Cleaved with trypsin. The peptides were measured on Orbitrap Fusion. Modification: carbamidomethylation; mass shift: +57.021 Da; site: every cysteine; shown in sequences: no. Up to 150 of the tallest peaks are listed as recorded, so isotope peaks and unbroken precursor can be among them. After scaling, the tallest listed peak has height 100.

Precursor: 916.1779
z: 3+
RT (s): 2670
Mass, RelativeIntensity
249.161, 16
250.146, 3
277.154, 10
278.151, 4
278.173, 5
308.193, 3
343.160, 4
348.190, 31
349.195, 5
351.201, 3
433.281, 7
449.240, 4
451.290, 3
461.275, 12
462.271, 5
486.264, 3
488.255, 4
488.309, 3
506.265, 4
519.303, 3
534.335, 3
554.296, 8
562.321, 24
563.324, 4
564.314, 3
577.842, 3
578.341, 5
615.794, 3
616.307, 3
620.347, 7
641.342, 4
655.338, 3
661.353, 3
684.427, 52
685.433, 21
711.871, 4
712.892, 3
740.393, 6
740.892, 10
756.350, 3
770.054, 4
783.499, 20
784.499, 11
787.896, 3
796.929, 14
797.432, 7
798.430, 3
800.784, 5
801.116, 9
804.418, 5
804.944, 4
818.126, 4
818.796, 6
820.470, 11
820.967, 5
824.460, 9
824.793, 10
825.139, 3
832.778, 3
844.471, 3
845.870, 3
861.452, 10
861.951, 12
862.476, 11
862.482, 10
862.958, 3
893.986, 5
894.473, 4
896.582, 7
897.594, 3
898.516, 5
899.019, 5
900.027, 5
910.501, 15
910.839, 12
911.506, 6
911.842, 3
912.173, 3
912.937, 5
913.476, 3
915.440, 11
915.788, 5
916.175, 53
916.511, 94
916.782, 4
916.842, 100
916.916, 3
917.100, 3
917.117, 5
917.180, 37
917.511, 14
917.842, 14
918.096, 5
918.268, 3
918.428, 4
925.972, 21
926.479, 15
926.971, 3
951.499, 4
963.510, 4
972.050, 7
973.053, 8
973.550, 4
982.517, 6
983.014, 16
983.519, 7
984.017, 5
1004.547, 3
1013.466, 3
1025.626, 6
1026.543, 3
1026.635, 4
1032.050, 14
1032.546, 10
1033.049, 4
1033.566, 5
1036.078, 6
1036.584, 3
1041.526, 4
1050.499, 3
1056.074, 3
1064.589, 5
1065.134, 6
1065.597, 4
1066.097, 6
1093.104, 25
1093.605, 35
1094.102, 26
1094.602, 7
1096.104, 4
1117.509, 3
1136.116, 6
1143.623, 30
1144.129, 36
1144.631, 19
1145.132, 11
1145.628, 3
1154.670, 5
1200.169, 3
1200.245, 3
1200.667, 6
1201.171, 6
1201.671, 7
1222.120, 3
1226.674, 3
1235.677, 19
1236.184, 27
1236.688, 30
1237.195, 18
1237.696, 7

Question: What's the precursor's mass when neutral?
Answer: It comes to 2745.512 Da, via (m/z − 1.00728) × 3.

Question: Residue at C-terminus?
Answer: K (lysine).

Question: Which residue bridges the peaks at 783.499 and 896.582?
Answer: Between the peaks lies a gap of 113.083, matching leucine or isoleucine (L/I), for which the residue mass is 113.084.

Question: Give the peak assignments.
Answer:
ion	m/z
y4	488.309
y6	684.427
y7	783.499
y8	896.582
y9	1025.626
y10	1154.670
y10++	577.842
y15++	820.470
y16++	898.516
y17++	972.050
y18++	1036.078
y19++	1064.589
y20++	1093.104
y21++	1143.623
y22++	1200.169
y23++	1235.677
b2	277.154
b3	348.190
b4	461.275
b5	562.321
b8	804.418
b9	951.499
b10++	554.296
b13++	711.871
b14++	740.393
b15++	796.929
b16++	861.452
b17++	925.972
b18++	982.517
b19++	1032.050
y19-NH3++	1056.074
y23-H2O++	1226.674
a2	249.161
a4	433.281
parent-NH3+++	910.501
parent+++	916.175
b3 isotope	349.195
b5 isotope	563.324
y6 isotope	685.433
b14++ isotope	740.892
y7 isotope	784.499
b15++ isotope	797.432
y15++ isotope	820.967
b16++ isotope	861.951
y8 isotope	897.594
y16++ isotope	899.019
parent-NH3+++ isotope	910.839
parent+++ isotope	916.511
parent+++ 2nd isotope	916.842
b17++ isotope	926.479
y9 isotope	1026.635
b19++ isotope	1032.546
b19++ 2nd isotope	1033.049
y18++ isotope	1036.584
y20++ isotope	1093.605
y20++ 2nd isotope	1094.102
y20++ 3rd isotope	1094.602
y21++ isotope	1144.129
y21++ 2nd isotope	1144.631
y21++ 3rd isotope	1145.132
y22++ isotope	1200.667
y22++ 2nd isotope	1201.171
y22++ 3rd isotope	1201.671
y23++ isotope	1236.184
y23++ 2nd isotope	1236.688
y23++ 3rd isotope	1237.195

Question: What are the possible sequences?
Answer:
- YIALTGGQFRPAFGIEELVPVDIIK, 0.99

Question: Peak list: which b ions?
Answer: b2, b3, b4, b5, b8, b9, b10, b13, b14, b15, b16, b17, b18 and b19.

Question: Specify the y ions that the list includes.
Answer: y4, y6, y7, y8, y9, y10, y15, y16, y17, y18, y19, y20, y21, y22 and y23.

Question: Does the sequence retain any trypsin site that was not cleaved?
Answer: No missed sites.